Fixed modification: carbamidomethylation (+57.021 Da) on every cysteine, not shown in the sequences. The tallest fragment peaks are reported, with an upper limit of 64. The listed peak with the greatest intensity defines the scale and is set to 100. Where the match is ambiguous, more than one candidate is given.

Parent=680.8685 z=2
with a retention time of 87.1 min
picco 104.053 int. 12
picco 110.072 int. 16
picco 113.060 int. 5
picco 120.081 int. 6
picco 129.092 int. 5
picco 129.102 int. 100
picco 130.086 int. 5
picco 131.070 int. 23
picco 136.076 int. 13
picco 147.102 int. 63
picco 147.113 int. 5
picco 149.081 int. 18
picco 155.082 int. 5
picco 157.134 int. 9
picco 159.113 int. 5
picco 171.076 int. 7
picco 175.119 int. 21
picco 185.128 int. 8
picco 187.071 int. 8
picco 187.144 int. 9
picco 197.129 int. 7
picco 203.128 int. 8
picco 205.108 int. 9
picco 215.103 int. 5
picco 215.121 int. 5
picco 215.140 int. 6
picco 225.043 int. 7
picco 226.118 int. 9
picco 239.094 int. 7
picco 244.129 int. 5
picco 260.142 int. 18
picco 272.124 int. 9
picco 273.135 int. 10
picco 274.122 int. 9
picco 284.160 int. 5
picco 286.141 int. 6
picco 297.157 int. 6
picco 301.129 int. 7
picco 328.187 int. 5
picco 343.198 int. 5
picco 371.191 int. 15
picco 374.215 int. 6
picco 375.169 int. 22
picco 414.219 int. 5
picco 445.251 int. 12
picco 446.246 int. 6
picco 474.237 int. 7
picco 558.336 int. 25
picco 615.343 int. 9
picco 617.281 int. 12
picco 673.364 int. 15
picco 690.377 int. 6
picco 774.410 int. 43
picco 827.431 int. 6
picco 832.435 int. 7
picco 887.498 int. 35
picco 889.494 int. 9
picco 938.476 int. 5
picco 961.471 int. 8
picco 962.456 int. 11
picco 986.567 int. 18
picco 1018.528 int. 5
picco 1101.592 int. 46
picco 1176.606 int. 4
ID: MKDVLTDLAGAAR
Assignment confidence: 99%
Not ruled out: none
Mods: none
Chemical formula: C57H101N17O19S
Mass error: +3.2 ppm
Explained intensity: 37%
Backbone bonds with an ion: 10 of 12
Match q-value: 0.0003
From protein: Fungal lipase-type domain-containing protein (CHLRE_09g390615v5, A0A2K3DE56)
Organism: Chlamydomonas reinhardtii
Observed mass: 1359.722 Da
Cleavage: one end was not made by the enzyme
Ion assignments:
- 175.119: y1 +R
- 374.215: y4 +GAA
- 445.251: y5 +A
- 558.336: y6 +L
- 673.364: y7 +D
- 774.410: y8 +T
- 887.498: y9 +L
- 986.567: y10 +V
- 1101.592: y11 +D
- 615.343: y12++ +K
- 260.142: b2 +MK
- 375.169: b3 +D
- 474.237: b4 +V
- 446.246: a4
- 328.187: internal DVL
- 343.198: internal KDV
- 104.053: imm M

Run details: Species: Chlamydomonas reinhardtii. Sample details: strain: 21gr (CC-1690, mt+); genotype: wild type; material: cilia. The protease used was trypsin. Fragmentation was carried out by HCD, with Q Exactive HF as the instrument.